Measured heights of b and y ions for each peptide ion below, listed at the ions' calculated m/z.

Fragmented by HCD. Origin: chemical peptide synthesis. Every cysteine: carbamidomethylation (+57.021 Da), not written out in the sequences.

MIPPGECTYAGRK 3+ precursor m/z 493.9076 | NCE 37
m/z 147.113 | ab 27 | id y1+ / m/z 216.140 | ab 5 | id y4++ / m/z 245.132 | ab 16 | id b2+ / m/z 297.672 | ab 5 | id y5++ / m/z 303.214 | ab 3 | id y2+ / m/z 360.235 | ab 21 | id y3+ / m/z 428.211 | ab 4 | id y7++ / m/z 431.272 | ab 64 | id y4+ / m/z 492.732 | ab 3 | id y8++ / m/z 496.259 | ab 2 | id b5+
m/z 521.243 | ab 14 | id y9++ / m/z 569.769 | ab 100 | id y10++ / m/z 594.336 | ab 35 | id y5+ / m/z 618.296 | ab 78 | id y11++ / m/z 695.383 | ab 21 | id y6+ / m/z 855.414 | ab 24 | id y7+ / m/z 984.457 | ab 8 | id y8+ / m/z 1041.478 | ab 40 | id y9+ / m/z 1138.531 | ab 26 | id y10+

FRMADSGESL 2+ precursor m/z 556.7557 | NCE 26
m/z 132.102 | ab 21 | id y1+ / m/z 219.134 | ab 57 | id y2+ / m/z 304.177 | ab 3 | id b2+ / m/z 348.177 | ab 1 | id y3+ / m/z 383.171 | ab 2 | id b7++ / m/z 405.198 | ab 1 | id y4+ / m/z 435.217 | ab 1 | id b3+ / m/z 447.692 | ab 9 | id b8++ / m/z 483.221 | ab 1 | id y9++ / m/z 491.208 | ab 11 | id b9++
m/z 492.230 | ab 1 | id y5+ / m/z 506.254 | ab 4 | id b4+ / m/z 621.281 | ab 13 | id b5+ / m/z 708.313 | ab 11 | id b6+ / m/z 765.335 | ab 18 | id b7+ / m/z 809.335 | ab 1 | id y8+ / m/z 894.377 | ab 100 | id b8+ / m/z 981.409 | ab 30 | id b9+

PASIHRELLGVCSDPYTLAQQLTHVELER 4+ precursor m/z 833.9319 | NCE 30
m/z 169.097 | ab 30 | id b2+ / m/z 175.119 | ab 26 | id y1+ / m/z 256.129 | ab 19 | id b3+ / m/z 304.162 | ab 5 | id y2+ / m/z 369.213 | ab 7 | id b4+ / m/z 391.711 | ab 6 | id y6++ / m/z 396.212 | ab 15 | id b7++ / m/z 417.246 | ab 14 | id y3+ / m/z 442.235 | ab 6 | id y7++ / m/z 452.754 | ab 42 | id b8++
m/z 498.777 | ab 7 | id y8++ / m/z 506.272 | ab 8 | id b5+ / m/z 509.296 | ab 32 | id b9++ / m/z 537.806 | ab 57 | id b10++ / m/z 544.944 | ab 7 | id b15+++ / m/z 546.288 | ab 19 | id y4+ / m/z 587.341 | ab 47 | id b11++ / m/z 599.988 | ab 21 | id y15+++ / m/z 626.836 | ab 8 | id y10++ / m/z 638.330 | ab 8 | id y16+++
m/z 645.357 | ab 20 | id y5+ / m/z 662.354 | ab 27 | id y11++ / m/z 667.356 | ab 27 | id b12++ / m/z 710.872 | ab 12 | id b13++ / m/z 718.896 | ab 13 | id y12++ / m/z 720.685 | ab 6 | id y18+++ / m/z 768.385 | ab 76 | id b14++ / m/z 782.416 | ab 30 | id y6+ / m/z 810.409 | ab 7 | id y21+++ / m/z 850.952 | ab 20 | id y14++
m/z 883.463 | ab 38 | id y7+ / m/z 899.478 | ab 100 | id y15++ / m/z 904.500 | ab 16 | id b8+ / m/z 943.152 | ab 9 | id y24+++ / m/z 948.967 | ab 10 | id b17++ / m/z 956.992 | ab 10 | id y16++ / m/z 996.547 | ab 30 | id y8+ / m/z 1000.508 | ab 28 | id y17++ / m/z 1005.509 | ab 14 | id b18++ / m/z 1017.584 | ab 21 | id b9+
m/z 1026.533 | ab 12 | id y26+++ / m/z 1041.028 | ab 10 | id b19++ / m/z 1053.536 | ab 9 | id b28+++ / m/z 1055.543 | ab 13 | id y27+++ / m/z 1080.523 | ab 39 | id y18++ / m/z 1124.606 | ab 23 | id y9+ / m/z 1158.568 | ab 18 | id y20++ / m/z 1173.674 | ab 16 | id b11+ / m/z 1252.664 | ab 13 | id y10+ / m/z 1323.702 | ab 16 | id y11+
m/z 1535.763 | ab 13 | id b14+

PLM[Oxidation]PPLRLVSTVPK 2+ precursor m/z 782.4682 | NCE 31
m/z 147.113 | ab 9 | id y1+ / m/z 211.144 | ab 10 | id b2+ / m/z 244.166 | ab 100 | id y2+ / m/z 343.234 | ab 3 | id y3+ / m/z 358.180 | ab 20 | id b3+ / m/z 467.781 | ab 1 | id b8++ / m/z 517.315 | ab 3 | id b9++ / m/z 531.314 | ab 2 | id y5+ / m/z 560.831 | ab 2 | id b10++ / m/z 603.882 | ab 6 | id y11++
m/z 611.355 | ab 9 | id b11++ / m/z 660.889 | ab 4 | id b12++ / m/z 677.400 | ab 7 | id y12++ / m/z 709.415 | ab 1 | id b13++ / m/z 733.942 | ab 1 | id y13++ / m/z 1109.704 | ab 1 | id y10+ / m/z 1120.655 | ab 1 | id b10+ / m/z 1206.757 | ab 18 | id y11+ / m/z 1221.702 | ab 7 | id b11+ / m/z 1320.771 | ab 42 | id b12+
m/z 1353.792 | ab 2 | id y12+

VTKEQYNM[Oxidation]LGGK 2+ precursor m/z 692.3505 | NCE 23
m/z 147.113 | ab 4 | id y1+ / m/z 201.123 | ab 9 | id b2+ / m/z 204.134 | ab 9 | id y2+ / m/z 261.156 | ab 18 | id y3+ / m/z 329.218 | ab 12 | id b3+ / m/z 374.240 | ab 7 | id y4+ / m/z 458.261 | ab 20 | id b4+ / m/z 521.275 | ab 6 | id y5+ / m/z 586.320 | ab 14 | id b5+ / m/z 592.292 | ab 100 | id y10++
m/z 619.298 | ab 2 | id b11++ / m/z 635.318 | ab 19 | id y6+ / m/z 642.816 | ab 53 | id y11++ / m/z 749.383 | ab 10 | id b6+ / m/z 798.381 | ab 24 | id y7+ / m/z 926.440 | ab 25 | id y8+ / m/z 1010.461 | ab 5 | id b8+ / m/z 1055.483 | ab 41 | id y9+ / m/z 1123.545 | ab 9 | id b9+ / m/z 1180.567 | ab 5 | id b10+
m/z 1183.578 | ab 11 | id y10+ / m/z 1237.588 | ab 1 | id b11+

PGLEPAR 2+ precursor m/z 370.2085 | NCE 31
m/z 155.081 | ab 38 | id b2+ / m/z 175.119 | ab 23 | id y1+ / m/z 268.166 | ab 11 | id b3+ / m/z 343.209 | ab 41 | id y3+ / m/z 397.208 | ab 8 | id b4+ / m/z 472.251 | ab 20 | id y4+ / m/z 585.336 | ab 28 | id y5+ / m/z 642.357 | ab 100 | id y6+

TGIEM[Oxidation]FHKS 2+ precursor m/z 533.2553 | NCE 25
m/z 106.050 | ab 3 | id y1+ / m/z 159.076 | ab 26 | id b2+ / m/z 234.145 | ab 60 | id y2+ / m/z 272.160 | ab 29 | id b3+ / m/z 371.204 | ab 20 | id y3+ / m/z 397.679 | ab 14 | id y6++ / m/z 401.203 | ab 15 | id b4+ / m/z 454.221 | ab 70 | id y7++ / m/z 480.734 | ab 83 | id b8++ / m/z 482.731 | ab 73 | id y8++
m/z 518.272 | ab 18 | id y4+ / m/z 548.238 | ab 7 | id b5+ / m/z 665.308 | ab 31 | id y5+ / m/z 695.307 | ab 7 | id b6+ / m/z 794.350 | ab 100 | id y6+ / m/z 832.366 | ab 36 | id b7+ / m/z 907.434 | ab 19 | id y7+ / m/z 964.456 | ab 12 | id y8+

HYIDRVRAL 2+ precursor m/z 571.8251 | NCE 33
m/z 132.102 | ab 14 | id y1+ / m/z 203.139 | ab 8 | id y2+ / m/z 301.130 | ab 100 | id b2+ / m/z 307.708 | ab 28 | id y5++ / m/z 359.240 | ab 14 | id y3+ / m/z 414.214 | ab 12 | id b3+ / m/z 421.764 | ab 17 | id y7++ / m/z 458.309 | ab 18 | id y4+ / m/z 470.759 | ab 55 | id b7++ / m/z 503.296 | ab 24 | id y8++
m/z 506.278 | ab 24 | id b8++ / m/z 529.241 | ab 61 | id b4+ / m/z 614.410 | ab 66 | id y5+ / m/z 729.437 | ab 10 | id y6+ / m/z 842.521 | ab 20 | id y7+ / m/z 1005.584 | ab 12 | id y8+

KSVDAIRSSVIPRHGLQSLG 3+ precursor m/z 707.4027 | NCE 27
m/z 189.123 | ab 19 | id y2+ / m/z 430.230 | ab 7 | id b4+ / m/z 482.770 | ab 13 | id y9++ / m/z 522.296 | ab 18 | id b10++ / m/z 539.312 | ab 7 | id y10++ / m/z 578.838 | ab 28 | id b11++ / m/z 845.989 | ab 18 | id y16++ / m/z 858.997 | ab 28 | id b16++ / m/z 903.503 | ab 19 | id y17++ / m/z 923.026 | ab 33 | id b17++
m/z 953.037 | ab 37 | id y18++ / m/z 964.532 | ab 24 | id y9+ / m/z 966.542 | ab 17 | id b18++ / m/z 996.553 | ab 100 | id y19++

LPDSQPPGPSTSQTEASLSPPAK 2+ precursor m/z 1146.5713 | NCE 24
m/z 326.171 | ab 1 | id b3+ / m/z 412.255 | ab 18 | id y4+ / m/z 413.203 | ab 1 | id b4+ / m/z 499.287 | ab 4 | id y5+ / m/z 541.262 | ab 18 | id b5+ / m/z 638.314 | ab 4 | id b6+ / m/z 792.389 | ab 3 | id b8+ / m/z 876.444 | ab 100 | id y18++ / m/z 940.473 | ab 1 | id y19++ / m/z 983.989 | ab 1 | id y20++
m/z 1090.029 | ab 4 | id y22++ / m/z 1500.754 | ab 3 | id y15+ / m/z 1557.776 | ab 1 | id y16+ / m/z 1593.739 | ab 1 | id b16+ / m/z 1654.828 | ab 7 | id y17+ / m/z 1751.881 | ab 24 | id y18+ / m/z 1793.855 | ab 1 | id b18+ / m/z 1880.887 | ab 6 | id b19+

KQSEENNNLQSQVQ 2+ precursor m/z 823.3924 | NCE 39
m/z 147.076 | ab 100 | id y1+ / m/z 246.145 | ab 44 | id y2+ / m/z 257.161 | ab 8 | id b2+ / m/z 344.193 | ab 6 | id b3+ / m/z 415.686 | ab 5 | id b7++ / m/z 472.707 | ab 10 | id b8++ / m/z 473.235 | ab 6 | id b4+ / m/z 529.249 | ab 10 | id b9++ / m/z 602.278 | ab 8 | id b5+ / m/z 716.321 | ab 12 | id b6+
m/z 830.364 | ab 13 | id b7+ / m/z 944.407 | ab 24 | id b8+ / m/z 1057.491 | ab 12 | id b9+ / m/z 1185.549 | ab 2 | id b10+